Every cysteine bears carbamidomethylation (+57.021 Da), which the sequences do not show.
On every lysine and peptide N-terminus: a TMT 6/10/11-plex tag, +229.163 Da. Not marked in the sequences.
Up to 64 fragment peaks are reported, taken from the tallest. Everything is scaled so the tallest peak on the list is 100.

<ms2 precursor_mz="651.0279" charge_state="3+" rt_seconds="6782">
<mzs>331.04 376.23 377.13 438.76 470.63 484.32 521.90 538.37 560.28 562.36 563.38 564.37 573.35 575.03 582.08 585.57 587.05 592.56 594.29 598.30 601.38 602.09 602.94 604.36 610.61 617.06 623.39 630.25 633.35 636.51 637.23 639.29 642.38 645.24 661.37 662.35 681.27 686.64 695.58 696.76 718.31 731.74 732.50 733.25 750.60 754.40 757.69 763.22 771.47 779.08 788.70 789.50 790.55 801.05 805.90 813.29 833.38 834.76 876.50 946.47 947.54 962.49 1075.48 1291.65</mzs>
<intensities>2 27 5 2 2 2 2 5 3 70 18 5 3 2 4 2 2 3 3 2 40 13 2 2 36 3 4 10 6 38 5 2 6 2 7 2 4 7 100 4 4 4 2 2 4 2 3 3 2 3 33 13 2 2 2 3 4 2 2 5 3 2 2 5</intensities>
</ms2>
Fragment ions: [(376.23, "y1+"), (562.36, "y2+"), (661.37, "y3+"), (876.50, "y6+"), (438.76, "y6++"), (604.36, "b4+"), (833.38, "b6+"), (946.47, "b7+"), (1075.48, "b8+"), (538.37, "b8++"), (610.61, "b10++"), (695.58, "b12++"), (788.70, "b13++"), (601.38, "b10-H2O++"), (377.13, "y1+ isotope"), (563.38, "y2+ isotope"), (662.35, "y3+ isotope"), (947.54, "b7+ isotope")]
Peptide matches: {"LGGFDNIESGAVWK": 0.99}
Mods: only the fixed ones
Formula: C84[13C]8H141N19[15N]2O25
Theoretical neutral mass: 1950.0617 Da
Precursor error: +0.1 ppm
Explained intensity: 64%
Bonds covered: 8 of 13
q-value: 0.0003

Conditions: The biological source of the sample is Homo sapiens. Recorded for this sample: fraction: 17. The proteins were cleaved with trypsin. Fragment spectra were generated by CID and measured on Orbitrap Fusion Lumos. Expect fragment mass errors of up to 0.5 m/z.